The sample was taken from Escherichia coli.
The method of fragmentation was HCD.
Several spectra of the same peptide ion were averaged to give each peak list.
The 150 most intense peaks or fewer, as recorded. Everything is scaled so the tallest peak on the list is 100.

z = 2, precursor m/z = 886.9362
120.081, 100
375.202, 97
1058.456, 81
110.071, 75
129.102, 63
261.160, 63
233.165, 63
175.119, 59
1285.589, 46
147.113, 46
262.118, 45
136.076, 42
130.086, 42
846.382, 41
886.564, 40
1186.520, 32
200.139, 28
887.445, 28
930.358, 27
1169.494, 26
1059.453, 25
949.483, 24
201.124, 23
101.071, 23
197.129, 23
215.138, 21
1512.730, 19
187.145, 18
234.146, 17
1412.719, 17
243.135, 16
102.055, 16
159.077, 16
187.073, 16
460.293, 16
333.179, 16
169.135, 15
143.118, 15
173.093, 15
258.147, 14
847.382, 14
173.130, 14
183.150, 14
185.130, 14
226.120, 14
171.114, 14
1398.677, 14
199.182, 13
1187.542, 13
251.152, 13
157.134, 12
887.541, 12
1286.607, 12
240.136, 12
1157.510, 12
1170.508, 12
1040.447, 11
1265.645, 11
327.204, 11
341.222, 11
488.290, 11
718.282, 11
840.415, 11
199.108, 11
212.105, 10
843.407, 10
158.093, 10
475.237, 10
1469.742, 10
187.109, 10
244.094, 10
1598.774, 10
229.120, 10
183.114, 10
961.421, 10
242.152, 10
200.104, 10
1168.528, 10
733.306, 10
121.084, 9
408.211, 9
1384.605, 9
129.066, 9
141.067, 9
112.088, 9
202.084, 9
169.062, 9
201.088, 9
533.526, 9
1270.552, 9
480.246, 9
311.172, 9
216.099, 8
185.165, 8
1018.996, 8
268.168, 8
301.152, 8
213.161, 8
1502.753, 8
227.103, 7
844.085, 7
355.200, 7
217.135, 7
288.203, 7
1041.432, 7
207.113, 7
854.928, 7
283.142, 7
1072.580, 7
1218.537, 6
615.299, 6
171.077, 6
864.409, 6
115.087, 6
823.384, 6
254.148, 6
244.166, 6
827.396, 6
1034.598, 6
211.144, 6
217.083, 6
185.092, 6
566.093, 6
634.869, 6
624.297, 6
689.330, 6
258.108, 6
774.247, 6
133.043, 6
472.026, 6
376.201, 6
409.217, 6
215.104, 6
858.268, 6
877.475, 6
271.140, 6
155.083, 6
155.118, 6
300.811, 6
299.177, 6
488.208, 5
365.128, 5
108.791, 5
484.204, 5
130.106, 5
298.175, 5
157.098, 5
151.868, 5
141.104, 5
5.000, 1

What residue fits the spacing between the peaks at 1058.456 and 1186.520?
Here the gap is 128.064, a match for glutamine (Q) with its residue mass of 128.059.

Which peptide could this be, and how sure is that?
LFNLVQPDIAC[Carbamidomethyl]FGEK with a sodium ion in place of a proton (+21.982 Da) (unlocalised) (very strong, 99%)

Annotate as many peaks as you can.
101.071 [imm. Q], 102.055 [imm. E], 120.081 [imm. F], 121.084 [imm. F M+1], 129.102 [y(1)-H2O], 130.086 [y(1)-NH3], 130.106 [y(1)-H2O M+1], 133.043 [imm. C(cam)], 147.113 [y(1)], 233.165 [a(2)], 258.147 [y(2)-H2O], 261.160 [b(2)], 327.204 [int(NLV)], 333.179 [y(3)], 341.222 [int(LVQ)], 365.128 [int(C[Carbamidomethyl]FG)], 375.202 [b(3)], 376.201 [b(3) M+1], 460.293 [a(4)], 480.246 [y(4)], 488.290 [b(4)], 949.483 [b(8)], 961.421 [y(8)], 1040.447 [y(9)-H2O], 1041.432 [y(9)-NH3], 1058.456 [y(9)], 1059.453 [y(9) M+1], 1168.528 [y(10)-H2O], 1169.494 [y(10)-NH3], 1170.508 [y(10)-NH3 M+1], 1186.520 [y(10)], 1187.542 [y(10) M+1], 1285.589 [y(11)], 1286.607 [y(11) M+1], 1398.677 [y(12)], 1512.730 [y(13)]